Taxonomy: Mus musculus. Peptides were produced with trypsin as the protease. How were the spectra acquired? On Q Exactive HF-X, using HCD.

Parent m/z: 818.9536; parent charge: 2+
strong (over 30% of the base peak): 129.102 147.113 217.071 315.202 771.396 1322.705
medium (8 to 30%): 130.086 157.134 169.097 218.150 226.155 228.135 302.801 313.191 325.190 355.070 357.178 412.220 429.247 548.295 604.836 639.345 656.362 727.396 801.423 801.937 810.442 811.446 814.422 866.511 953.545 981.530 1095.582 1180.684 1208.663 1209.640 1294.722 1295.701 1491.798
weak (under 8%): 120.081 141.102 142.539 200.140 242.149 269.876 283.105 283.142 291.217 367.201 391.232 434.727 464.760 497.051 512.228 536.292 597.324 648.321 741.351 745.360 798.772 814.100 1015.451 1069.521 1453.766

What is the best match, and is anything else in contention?
1) GVREVTEPLNLNPAK | confident, 99%

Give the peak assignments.
* 129.102 = a2
* 130.086 = y1-NH3
* 141.102 = PA-CO internal
* 147.113 = y1
* 169.097 = PA internal
* 200.140 = y2-H2O
* 218.150 = y2
* 228.135 = LN internal
* 283.142 = NPA internal
* 315.202 = y3
* 325.190 = PLN internal
* 412.220 = y4-NH3
* 429.247 = y4
* 434.727 = b8++
* 548.295 = b10++
* 604.836 = b11++
* 639.345 = y6-NH3
* 771.396 = b7
* 810.442 = prec-NH3++
* 866.511 = y8
* 953.545 = a9
* 981.530 = b9
* 1095.582 = b10
* 1208.663 = b11
* 1322.705 = b12

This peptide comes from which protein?
N-acylneuraminate cytidylyltransferase (Cmas, Q99KK2), residues 184 to 198.

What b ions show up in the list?
b7, b8, b9, b10, b11 and b12.

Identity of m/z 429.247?
The identity of the m/z 429.247 peak is y4: the last 4 residues (NPAK), charge 1+.